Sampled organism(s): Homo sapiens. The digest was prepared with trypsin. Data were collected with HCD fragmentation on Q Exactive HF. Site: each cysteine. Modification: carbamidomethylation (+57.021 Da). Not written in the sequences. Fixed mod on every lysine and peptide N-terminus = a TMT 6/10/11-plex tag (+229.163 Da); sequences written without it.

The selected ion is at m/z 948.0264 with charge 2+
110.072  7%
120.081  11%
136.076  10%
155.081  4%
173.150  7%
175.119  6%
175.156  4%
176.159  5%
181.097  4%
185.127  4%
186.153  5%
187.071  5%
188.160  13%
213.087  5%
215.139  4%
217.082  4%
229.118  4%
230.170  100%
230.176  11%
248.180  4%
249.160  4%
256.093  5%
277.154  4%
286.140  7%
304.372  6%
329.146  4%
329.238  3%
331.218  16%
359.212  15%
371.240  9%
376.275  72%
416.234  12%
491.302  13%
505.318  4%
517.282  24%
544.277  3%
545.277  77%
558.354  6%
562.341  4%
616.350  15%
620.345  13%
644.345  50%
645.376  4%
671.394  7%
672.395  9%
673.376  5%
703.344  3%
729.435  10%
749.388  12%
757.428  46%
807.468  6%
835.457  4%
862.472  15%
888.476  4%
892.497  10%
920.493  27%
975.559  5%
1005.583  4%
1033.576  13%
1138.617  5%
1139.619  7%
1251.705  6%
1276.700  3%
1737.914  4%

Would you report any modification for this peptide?
No, there is none to report.

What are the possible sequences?
EGEVLYIIEEDK
Est. probability: 0.99
Runners-up: none in contention

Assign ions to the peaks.
Imm-Y (136.076), int(GE) (187.071), int(EV) (229.118), cleaved tag (230.170), int(LY-CO) (249.160), int(LY) (277.154), int(GEV) (286.140), a1 (331.218), b1 (359.212), y1 (376.275), b2 (416.234), y2 (491.302), a3 (517.282), b3 (545.277), a4 (616.350), y3 (620.345), b4 (644.345), a5 (729.435), y4 (749.388), b5 (757.428), y5 (862.472), a6 (892.497), b6 (920.493), y6 (975.559), a7 (1005.583), b7 (1033.576), y7 (1138.617), y7 13C (1139.619), y8 (1251.705)

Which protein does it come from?
Formin-binding protein 1-like (FNBP1L, Q5T0N5), residues 561 to 572.